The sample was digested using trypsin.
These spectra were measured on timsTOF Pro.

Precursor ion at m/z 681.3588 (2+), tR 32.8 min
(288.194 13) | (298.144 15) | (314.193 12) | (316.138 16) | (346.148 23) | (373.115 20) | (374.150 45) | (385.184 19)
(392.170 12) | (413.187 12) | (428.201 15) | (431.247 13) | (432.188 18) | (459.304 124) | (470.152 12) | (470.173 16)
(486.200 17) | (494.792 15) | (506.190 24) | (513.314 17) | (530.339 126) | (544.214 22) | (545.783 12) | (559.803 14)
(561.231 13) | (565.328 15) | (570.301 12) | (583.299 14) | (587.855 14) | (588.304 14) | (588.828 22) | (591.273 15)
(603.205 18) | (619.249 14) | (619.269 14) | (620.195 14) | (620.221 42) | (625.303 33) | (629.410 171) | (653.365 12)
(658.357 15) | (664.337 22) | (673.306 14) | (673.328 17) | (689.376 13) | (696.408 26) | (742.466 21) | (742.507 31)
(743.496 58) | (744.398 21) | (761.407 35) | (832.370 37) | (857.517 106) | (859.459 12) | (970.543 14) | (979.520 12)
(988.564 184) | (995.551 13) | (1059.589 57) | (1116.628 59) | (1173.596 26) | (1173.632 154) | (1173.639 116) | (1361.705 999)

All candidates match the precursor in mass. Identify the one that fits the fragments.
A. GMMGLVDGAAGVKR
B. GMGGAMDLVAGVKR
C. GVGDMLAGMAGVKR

Option B.

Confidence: almost certain, 99%
Marked peaks: b5 at 374.150, y4 at 459.304, y9++ at 494.792, y5-NH3 at 513.314, y5 at 530.339, b7 at 620.221, y6 at 629.410, y7 at 742.507, b9 at 832.370, y8 at 857.517, y9-H2O at 970.543, y9 at 988.564, y10 at 1059.589, y11 at 1116.628, y12 at 1173.639, prec at 1361.705